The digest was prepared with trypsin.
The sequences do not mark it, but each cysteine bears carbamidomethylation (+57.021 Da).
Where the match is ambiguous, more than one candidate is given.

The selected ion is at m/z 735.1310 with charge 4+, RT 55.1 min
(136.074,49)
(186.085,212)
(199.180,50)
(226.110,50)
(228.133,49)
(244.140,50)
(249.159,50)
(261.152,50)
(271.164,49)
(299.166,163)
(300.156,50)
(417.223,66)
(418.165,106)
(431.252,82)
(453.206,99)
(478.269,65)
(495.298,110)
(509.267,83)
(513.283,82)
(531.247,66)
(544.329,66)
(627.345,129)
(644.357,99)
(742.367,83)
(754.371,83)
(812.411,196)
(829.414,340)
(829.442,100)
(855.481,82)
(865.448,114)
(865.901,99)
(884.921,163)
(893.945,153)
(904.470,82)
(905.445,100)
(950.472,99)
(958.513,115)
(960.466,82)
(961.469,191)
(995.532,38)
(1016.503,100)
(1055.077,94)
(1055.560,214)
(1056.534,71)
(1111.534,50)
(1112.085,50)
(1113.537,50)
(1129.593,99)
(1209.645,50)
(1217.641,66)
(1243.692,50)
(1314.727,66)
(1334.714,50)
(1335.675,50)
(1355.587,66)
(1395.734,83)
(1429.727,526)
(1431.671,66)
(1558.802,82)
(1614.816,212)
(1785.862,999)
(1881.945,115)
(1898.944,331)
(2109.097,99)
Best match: GQILTMANPIIGNGGAPDTTARDELGLNK
Probability: 0.99
Modified residues: none; Precursor mass error: -2.6 ppm; Explained intensity: 56%; Observed mass: 2936.495 Da
Matched peaks: 186.085 [b2], 228.133 [internal LN], 261.152 [y2], 299.166 [b3], 300.156 [internal ELG], 431.252 [y4], 495.298 [b5-H2O], 513.283 [b5], 544.329 [y5], 644.357 [b6], 742.367 [y14-NH3^2], 812.411 [b8-NH3], 829.414 [b8], 884.921 [y18-NH3^2], 1055.077 [y21^2], 1112.085 [y22^2], 1209.645 [b12], 1217.641 [y11], 1429.727 [y13], 1614.816 [y16], 1785.862 [y18], 1881.945 [y19-NH3], 1898.944 [y19], 2109.097 [y21]